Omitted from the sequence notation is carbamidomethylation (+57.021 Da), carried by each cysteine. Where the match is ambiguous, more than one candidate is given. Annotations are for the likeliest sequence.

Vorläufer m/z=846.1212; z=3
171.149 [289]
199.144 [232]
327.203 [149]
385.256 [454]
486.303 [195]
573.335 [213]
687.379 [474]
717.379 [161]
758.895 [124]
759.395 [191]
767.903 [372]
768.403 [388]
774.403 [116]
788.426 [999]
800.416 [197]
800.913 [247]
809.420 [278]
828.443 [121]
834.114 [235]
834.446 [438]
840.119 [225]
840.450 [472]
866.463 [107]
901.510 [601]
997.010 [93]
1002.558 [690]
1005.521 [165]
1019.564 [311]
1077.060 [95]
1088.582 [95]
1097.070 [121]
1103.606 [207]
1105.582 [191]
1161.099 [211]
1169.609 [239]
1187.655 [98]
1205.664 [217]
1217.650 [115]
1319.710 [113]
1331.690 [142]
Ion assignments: 171.149 a2; 199.144 b2; 327.203 b3; 385.256 y3; 486.303 y4; 573.335 y5; 687.379 y6; 717.379 b14^2; 758.895 b15-H2O^2; 759.395 y14^2; 767.903 b15^2; 768.403 b15^2 M+1; 788.426 y7; 809.420 b16-H2O^2; 840.119 prec-H2O^3; 840.450 prec-NH3^3; 866.463 b17-NH3^2; 901.510 y8; 997.010 y19-NH3^2; 1002.558 y9; 1005.521 y19^2; 1019.564 b10; 1088.582 b11-H2O; 1097.070 y21-NH3^2; 1103.606 y10; 1105.582 y21^2; 1161.099 y22-NH3^2; 1169.609 y22^2; 1187.655 b12-H2O; 1205.664 b12; 1217.650 y11; 1319.710 b13; 1331.690 y12
Peptide candidates:
1. VVQSLLNHGASVNNTTLTNSTPLR (0.99)
PTMs: none
Theoretical neutral mass: 2535.3405 Da
Observed mass: 2535.342 Da
Order taken from the database: S4-L5, L6-A10, S11-V12, P22-R24

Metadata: The sample: run type: standard. These are HCD spectra. The peptides are synthetic standards.